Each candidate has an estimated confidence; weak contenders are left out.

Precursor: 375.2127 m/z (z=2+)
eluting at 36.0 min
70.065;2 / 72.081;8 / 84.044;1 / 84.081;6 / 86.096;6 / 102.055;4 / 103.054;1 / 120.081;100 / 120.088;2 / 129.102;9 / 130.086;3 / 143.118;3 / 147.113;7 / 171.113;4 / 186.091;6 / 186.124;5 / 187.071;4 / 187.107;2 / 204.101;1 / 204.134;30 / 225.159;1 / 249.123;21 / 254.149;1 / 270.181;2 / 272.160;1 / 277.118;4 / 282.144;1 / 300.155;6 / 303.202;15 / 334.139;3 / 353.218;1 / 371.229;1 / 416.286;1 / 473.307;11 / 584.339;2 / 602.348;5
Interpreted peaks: 147.113 y1 +K, 204.134 y2 +G, 303.202 y3 +V, 416.286 y4 +L, 473.307 y5 +G, 602.348 y6 +E, 277.118 b2 +FE, 334.139 b3 +G, 129.102 y1-H2O, 130.086 y1-NH3, 186.124 y2-H2O, 187.107 y2-NH3, 584.339 y6-H2O, 249.123 a2, 143.118 internal-GL-CO, 171.113 internal-GL, 187.071 internal-EG, 270.181 internal-GLV, 282.144 internal-EGL-H2O, 300.155 internal-EGL, 72.081 imm V, 84.044 imm E-H2O, 84.081 imm K-NH3, 86.096 imm L/I, 102.055 imm E, 120.081 imm F
Best match: FEGLVGK (confident, 99%)
Modifications: none
Formula: C35H56N8O10
Error: -1.5 ppm
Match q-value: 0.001
Precursor neutral mass: 748.411 Da

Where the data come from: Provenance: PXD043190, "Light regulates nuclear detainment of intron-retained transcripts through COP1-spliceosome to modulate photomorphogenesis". The sample under study is from Arabidopsis thaliana. Experimental condition: genotype: DCS3 overexpression (HA tag); treatment: immunoprecipitation bait DCS3 (HA tag). The proteins underwent trypsin digestion. Setup: Orbitrap Fusion, HCD.